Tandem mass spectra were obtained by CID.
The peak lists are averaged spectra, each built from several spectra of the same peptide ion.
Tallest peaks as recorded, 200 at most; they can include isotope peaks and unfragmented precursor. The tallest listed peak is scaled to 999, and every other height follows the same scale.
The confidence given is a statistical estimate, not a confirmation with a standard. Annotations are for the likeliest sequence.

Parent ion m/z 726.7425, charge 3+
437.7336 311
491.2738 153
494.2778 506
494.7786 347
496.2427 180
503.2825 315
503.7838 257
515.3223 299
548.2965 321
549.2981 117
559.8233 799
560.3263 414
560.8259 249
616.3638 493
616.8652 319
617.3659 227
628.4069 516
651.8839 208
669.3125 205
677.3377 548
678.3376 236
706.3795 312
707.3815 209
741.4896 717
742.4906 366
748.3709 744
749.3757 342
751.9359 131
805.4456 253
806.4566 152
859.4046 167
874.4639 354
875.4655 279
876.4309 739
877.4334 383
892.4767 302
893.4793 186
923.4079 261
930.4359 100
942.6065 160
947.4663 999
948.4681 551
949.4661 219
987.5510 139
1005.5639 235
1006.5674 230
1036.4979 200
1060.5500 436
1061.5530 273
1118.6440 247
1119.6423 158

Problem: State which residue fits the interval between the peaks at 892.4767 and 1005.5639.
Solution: Gap of 113.0872 observed, consistent with residue mass 113.0841 for leucine or isoleucine (L/I).

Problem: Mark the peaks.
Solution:
491.2738 y5
548.2965 y6
677.3377 y7
748.3709 y8
876.4309 y9
947.4663 y10
1060.5500 y11
496.2427 b5
706.3795 b7
805.4456 b8
892.4767 b9
1005.5639 b10
503.2825 b10^2
1118.6440 b11
559.8233 b11^2
616.3638 b12^2
651.8839 b13^2
859.4046 y9-NH3
930.4359 y10-NH3
874.4639 b9-H2O
437.7336 b9-H2O^2
987.5510 b10-H2O
494.2778 b10-H2O^2
494.7786 b10-H2O^2 isotope
503.7838 b10^2 isotope
549.2981 y6 isotope
560.3263 b11^2 isotope
560.8259 b11^2 2nd isotope
616.8652 b12^2 isotope
617.3659 b12^2 2nd isotope
678.3376 y7 isotope
707.3815 b7 isotope
749.3757 y8 isotope
806.4566 b8 isotope
875.4655 b9-H2O isotope
877.4334 y9 isotope
893.4793 b9 isotope
948.4681 y10 isotope
949.4661 y10 2nd isotope
1006.5674 b10 isotope
1061.5530 y11 isotope
1119.6423 b11 isotope

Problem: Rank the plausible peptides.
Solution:
  SHASLPLVSLLLAQAEGSLGSK, very strong, 99%

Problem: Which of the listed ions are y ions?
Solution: y5, y6, y7, y8, y9, y10 and y11.

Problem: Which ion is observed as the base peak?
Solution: What appears at m/z 947.4663 is y10, namely the last 10 residues (AQAEGSLGSK), charge 1+.

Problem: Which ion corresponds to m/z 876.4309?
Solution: m/z 876.4309 is labelled y9, which refers to the last 9 residues (QAEGSLGSK), charge 1+.

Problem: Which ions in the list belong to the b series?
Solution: b5, b7, b8, b9, b10, b11, b12 and b13.